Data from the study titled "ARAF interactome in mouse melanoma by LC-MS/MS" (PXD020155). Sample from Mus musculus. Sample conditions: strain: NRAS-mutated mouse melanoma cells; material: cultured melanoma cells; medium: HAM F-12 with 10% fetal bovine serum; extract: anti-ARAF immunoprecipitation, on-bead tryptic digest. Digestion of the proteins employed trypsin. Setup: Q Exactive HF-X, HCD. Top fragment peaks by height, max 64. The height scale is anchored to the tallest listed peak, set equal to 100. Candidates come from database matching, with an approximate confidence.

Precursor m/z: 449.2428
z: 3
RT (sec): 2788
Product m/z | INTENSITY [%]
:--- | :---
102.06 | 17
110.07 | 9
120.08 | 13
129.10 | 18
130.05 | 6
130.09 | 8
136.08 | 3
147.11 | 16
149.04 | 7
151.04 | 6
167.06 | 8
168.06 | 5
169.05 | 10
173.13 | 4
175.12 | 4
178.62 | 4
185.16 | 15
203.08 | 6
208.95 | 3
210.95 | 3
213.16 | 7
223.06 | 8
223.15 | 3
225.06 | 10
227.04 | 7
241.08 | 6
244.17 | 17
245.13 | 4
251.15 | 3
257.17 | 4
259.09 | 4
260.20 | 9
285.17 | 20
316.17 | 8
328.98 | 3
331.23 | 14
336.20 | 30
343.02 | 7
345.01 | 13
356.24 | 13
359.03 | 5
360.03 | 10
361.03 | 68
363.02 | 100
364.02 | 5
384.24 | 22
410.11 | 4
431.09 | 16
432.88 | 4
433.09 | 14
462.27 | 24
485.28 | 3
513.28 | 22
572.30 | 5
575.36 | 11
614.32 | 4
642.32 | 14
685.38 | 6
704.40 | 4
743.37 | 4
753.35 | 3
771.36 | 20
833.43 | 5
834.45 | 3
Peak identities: 102.06: Imm-E | 129.10: y1-H2O | 130.09: y1-NH3 | 147.11: y1 | 257.17: a2 | 260.20: y2 | 285.17: b2 | 316.17: internal-IMA | 331.23: y3 | 356.24: a3 | 384.24: b3 | 462.27: y4 | 485.28: a4 | 513.28: b4 | 575.36: y5 | 614.32: a5 | 642.32: b5 | 704.40: y6 | 743.37: a6 | 753.35: b6-H2O | 771.36: b6
First choice: RQVEEEIMALK (0.99)
Modifications: none
Error: -0.4 ppm
Intensity explained: 35%
Cleavages seen: 9 of 10
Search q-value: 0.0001
Protein's organism: Mus musculus
Measured neutral mass: 1344.707 Da